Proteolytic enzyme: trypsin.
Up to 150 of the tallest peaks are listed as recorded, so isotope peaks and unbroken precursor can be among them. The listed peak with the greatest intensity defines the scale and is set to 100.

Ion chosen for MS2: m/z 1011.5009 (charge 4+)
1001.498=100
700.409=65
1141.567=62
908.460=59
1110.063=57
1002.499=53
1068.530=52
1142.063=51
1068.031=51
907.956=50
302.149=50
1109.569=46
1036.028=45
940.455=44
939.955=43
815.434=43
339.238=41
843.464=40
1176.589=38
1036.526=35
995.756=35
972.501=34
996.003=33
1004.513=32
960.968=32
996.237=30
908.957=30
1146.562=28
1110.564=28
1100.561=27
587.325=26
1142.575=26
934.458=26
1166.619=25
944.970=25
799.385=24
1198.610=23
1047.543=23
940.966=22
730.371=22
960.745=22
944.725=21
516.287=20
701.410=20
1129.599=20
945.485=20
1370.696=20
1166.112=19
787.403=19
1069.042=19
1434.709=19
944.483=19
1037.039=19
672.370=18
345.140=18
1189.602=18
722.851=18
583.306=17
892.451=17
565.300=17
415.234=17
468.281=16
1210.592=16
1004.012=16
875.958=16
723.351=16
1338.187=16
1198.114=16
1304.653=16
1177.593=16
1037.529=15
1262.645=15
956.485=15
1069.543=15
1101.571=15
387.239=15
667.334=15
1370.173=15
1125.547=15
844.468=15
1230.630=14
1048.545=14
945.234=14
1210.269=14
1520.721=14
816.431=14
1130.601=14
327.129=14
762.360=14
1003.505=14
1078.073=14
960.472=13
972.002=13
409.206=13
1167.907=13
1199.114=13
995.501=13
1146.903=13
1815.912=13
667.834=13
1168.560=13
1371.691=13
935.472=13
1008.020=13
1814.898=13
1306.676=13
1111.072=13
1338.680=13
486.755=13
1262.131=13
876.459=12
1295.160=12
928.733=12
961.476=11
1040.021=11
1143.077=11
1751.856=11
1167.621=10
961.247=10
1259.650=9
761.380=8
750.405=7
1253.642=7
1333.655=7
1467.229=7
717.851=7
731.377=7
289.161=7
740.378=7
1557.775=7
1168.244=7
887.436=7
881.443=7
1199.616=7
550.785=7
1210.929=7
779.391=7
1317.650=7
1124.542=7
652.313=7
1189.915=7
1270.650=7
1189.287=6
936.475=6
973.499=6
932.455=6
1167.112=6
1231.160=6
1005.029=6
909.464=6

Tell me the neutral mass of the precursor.
4041.974 Da, from (m/z − 1.00728) × 4.

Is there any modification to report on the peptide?
Yes. Modification list: oxidation on M21 and oxidation on M26.

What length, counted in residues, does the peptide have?
36 residues long.

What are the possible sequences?
GFPIKEDFLEQSEQLFGAKPM[Oxidation]SLTGM[Oxidation]KGEDLANINR - 99%

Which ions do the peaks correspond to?
y9 at 1001.498, y6 at 700.409, y21^2+ at 1141.567, y17-64^2+ M+1 at 908.460, y21-64^2+ M+1 at 1110.063, y9 M+1 at 1002.499, y20^2+ M+1 at 1068.530, y21^2+ M+1 at 1142.063, y20^2+ at 1068.031, y17-64^2+ at 907.956, b3 at 302.149, y21-64^2+ at 1109.569, y20-64^2+ at 1036.028, y17^2+ M+1 at 940.455, y17^2+ at 939.955, y7 at 815.434, int PIK at 339.238, b10 at 1176.589, y20-64^2+ M+1 at 1036.526, y17-64^2+ M+2 at 908.957, y21-64^2+ M+2 at 1110.564, y5 at 587.325, b8 at 934.458, y22-64^2+ M+1 at 1166.619, y22^2+ M+1 at 1198.610, b9 at 1047.543, int PIKEDF at 730.371, y4 at 516.287, y6 M+1 at 701.410, y10 at 1129.599, y13-64 at 1370.696, y22-64^2+ at 1166.112, b7 at 787.403, y13 at 1434.709, y8 at 944.483, b6 at 672.370, int EQS at 345.140, y22-17^2+ at 1189.602, int PIKED at 583.306, y10^2+ at 565.300, b4 at 415.234, int PIKE at 468.281, y22^2+ at 1198.114, b11 at 1304.653, b10 M+1 at 1177.593, y26^3+ at 956.485, a4 at 387.239, y12^2+ at 667.334, y25^2+ at 1370.173, b9 M+1 at 1048.545, y32^3+ at 1210.269, b13 at 1520.721, y7 M+1 at 816.431, y10 M+1 at 1130.601, int EQS-18 at 327.129, y9 M+2 at 1003.505, y22^2+ M+2 at 1199.114, y18-17^2+ at 995.501, y12^2+ M+1 at 667.834, y13-64 M+1 at 1371.691, y32^2+ at 1814.898, y21-64^2+ M+3 at 1111.072, y23^2+ at 1262.131, y22-64^2+ M+3 at 1167.621, y21^3+ at 761.380, y23-17^2+ at 1253.642, y12 at 1333.655, y13^2+ at 717.851, int PIKEDF M+1 at 731.377, y2 at 289.161, b15^2+ at 881.443, y22^2+ M+3 at 1199.616, y24-18^2+ at 1317.650, y30^3+ at 1124.542, y22-64^2+ M+2 at 1167.112, y17-64^2+ M+3 at 909.464

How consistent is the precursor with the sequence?
Against the calculated m/z of 1011.5027, the error is -1.8 ppm.

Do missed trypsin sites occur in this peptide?
Missed sites: 2, after K5 and K27.

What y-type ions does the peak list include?
y2, y4, y5, y6, y7, y8, y9, y10, y12, y13, y17, y20, y21, y22, y23, y25, y26, y30 and y32.

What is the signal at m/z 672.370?
It is b6 at m/z 672.370: the first 6 residues (GFPIKE), charge 1+.